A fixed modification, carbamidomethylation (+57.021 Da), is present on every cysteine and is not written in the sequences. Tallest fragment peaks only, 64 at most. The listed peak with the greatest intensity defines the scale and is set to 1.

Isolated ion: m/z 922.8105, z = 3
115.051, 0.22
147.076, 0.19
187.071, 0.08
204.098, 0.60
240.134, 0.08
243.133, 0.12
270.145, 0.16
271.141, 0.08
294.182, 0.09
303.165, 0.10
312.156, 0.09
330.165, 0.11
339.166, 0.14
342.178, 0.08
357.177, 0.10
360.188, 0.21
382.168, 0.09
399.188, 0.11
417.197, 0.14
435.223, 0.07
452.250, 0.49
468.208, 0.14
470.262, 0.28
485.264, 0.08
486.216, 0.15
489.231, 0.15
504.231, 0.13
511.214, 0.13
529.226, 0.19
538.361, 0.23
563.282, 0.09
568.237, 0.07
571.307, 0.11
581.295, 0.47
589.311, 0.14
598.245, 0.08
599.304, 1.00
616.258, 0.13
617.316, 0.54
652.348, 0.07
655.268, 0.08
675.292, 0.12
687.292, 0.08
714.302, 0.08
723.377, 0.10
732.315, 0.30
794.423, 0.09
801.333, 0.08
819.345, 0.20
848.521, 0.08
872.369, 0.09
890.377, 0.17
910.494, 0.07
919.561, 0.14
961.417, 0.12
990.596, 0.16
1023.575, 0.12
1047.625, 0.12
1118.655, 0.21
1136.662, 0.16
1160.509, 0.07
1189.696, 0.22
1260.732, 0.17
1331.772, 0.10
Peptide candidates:
1. SSLESIPLTLLPAAAAAGAAAASGGEEGVGGA: 0.90
Theoretical neutral mass: 2765.4083 Da
Precursor error: +0.5 ppm
Matched intensity: 57%
Bond coverage: 14 of 31
From protein: Exocyst complex component 8 (EXOC8, Q8IYI6)
Position in protein: 96-127
Species: Homo sapiens
Stretches of unproven order: S1-E4, P7-A17, G18-A20, G25-E26, G31-A32
Peak labels: 147.076 -> y2, 204.098 -> y3, 303.165 -> y4, 360.188 -> y5, 489.231 -> y6, 675.292 -> y8, 732.315 -> y9, 819.345 -> y10, 890.377 -> y11, 961.417 -> y12, 1160.509 -> y15, 417.197 -> b4, 504.231 -> b5, 617.316 -> b6, 714.302 -> y9-H2O, 801.333 -> y10-H2O, 872.369 -> y11-H2O, 270.145 -> b3-H2O, 399.188 -> b4-H2O, 486.216 -> b5-H2O, 599.304 -> b6-H2O, 910.494 -> b9-H2O, 1023.575 -> b10-H2O, 1136.662 -> b11-H2O, 115.051 -> int GG, 187.071 -> int GE, 240.134 -> int PAA, 243.133 -> int LE, 271.141 -> int AAAG, 312.156 -> int SLE-H2O, 330.165 -> int SLE, 538.361 -> int PLTLL

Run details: The sample derives from Homo sapiens. Which fragmentation method? HCD.